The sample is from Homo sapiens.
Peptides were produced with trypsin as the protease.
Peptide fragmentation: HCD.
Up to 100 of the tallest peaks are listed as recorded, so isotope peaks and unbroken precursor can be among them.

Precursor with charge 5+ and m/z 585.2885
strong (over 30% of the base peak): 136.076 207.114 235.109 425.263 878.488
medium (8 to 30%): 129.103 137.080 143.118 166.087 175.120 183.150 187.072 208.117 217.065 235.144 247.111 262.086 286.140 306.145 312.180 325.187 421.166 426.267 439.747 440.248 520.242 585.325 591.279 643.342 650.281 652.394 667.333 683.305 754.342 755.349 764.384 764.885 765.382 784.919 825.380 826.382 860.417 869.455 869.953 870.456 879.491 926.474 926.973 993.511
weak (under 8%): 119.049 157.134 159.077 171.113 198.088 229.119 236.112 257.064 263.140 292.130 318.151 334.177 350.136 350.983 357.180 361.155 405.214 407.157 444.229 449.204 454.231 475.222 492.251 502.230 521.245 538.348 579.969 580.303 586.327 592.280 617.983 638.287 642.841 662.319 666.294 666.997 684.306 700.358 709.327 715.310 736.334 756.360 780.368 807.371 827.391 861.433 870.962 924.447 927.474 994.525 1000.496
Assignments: 175.120 y1 +R, 312.180 y2 +H, 425.263 y3 +L, 538.348 y4 +I, 652.394 y5 +N, 878.488 y7 +PE, 439.747 y7(2+), 993.511 y8 +D, 642.841 y10(2+) +YK, 764.384 y12(2+) +NE, 869.455 y14(2+) +PI, 579.969 y14(3+), 926.474 y15(2+) +N, 617.983 y15(3+), 666.997 y16(3+) +M(ox), 235.109 b2 +AY, 292.130 b3 +G, 520.242 b5 +EV, 683.305 b6 +Y, 754.342 b7 +A, 825.380 b8 +A, 924.447 b9 +V, 502.230 b5-H2O, 736.334 b7-H2O, 807.371 b8-H2O, 207.114 a2, 492.251 a5, 143.118 AV-CO internal, 159.077 GE-CO internal, 171.113 AV internal, 187.072 GE internal, 229.119 EV internal, 235.144 VY-CO internal, 247.111 VM(ox) internal, 262.086 M(ox)N internal, 263.140 VY internal, 286.140 GEV internal, 306.145 YAA internal, 318.151 AVM(ox) internal, 325.187 NPI internal, 334.177 VYA internal, 350.136 YGE internal, 357.180 INE internal, 361.155 VM(ox)N internal, 405.214 VYAA internal, 407.157 NEY internal, 449.204 YGEV internal, 454.231 PINE internal, 136.076 imm. Y, 137.080 imm. Y iso1, 208.117 a2 iso1, 236.112 b2 iso1, 426.267 y3 iso1, 440.248 y7(2+) iso1, 521.245 b5 iso1, 580.303 y14(3+) iso1, 643.342 y10(2+) iso1, 667.333 y16(3+) iso1, 684.306 b6 iso1, 755.349 b7 iso1, 764.885 y12(2+) iso1, 765.382 y12(2+) iso2, 826.382 b8 iso1, 827.391 b8 iso2, 869.953 y14(2+) iso1, 870.456 y14(2+) iso2, 870.962 y14(2+) iso3, 879.491 y7 iso1, 926.973 y15(2+) iso1, 927.474 y15(2+) iso2
ID: AYGEVYAAVM(ox)NPINEYKDPENILHR
Confidence: 0.99
Calculated monoisotopic mass: 2921.4018 Da
Source protein: Conserved oligomeric Golgi complex subunit 6 (COG6, Q9Y2V7)
Residues: 623-647
Measured neutral mass: 2921.406 Da
Order not shown by the fragments: A1-Y2, E4-V5, P12-I13, N14-E15, Y16-K17, P19-E20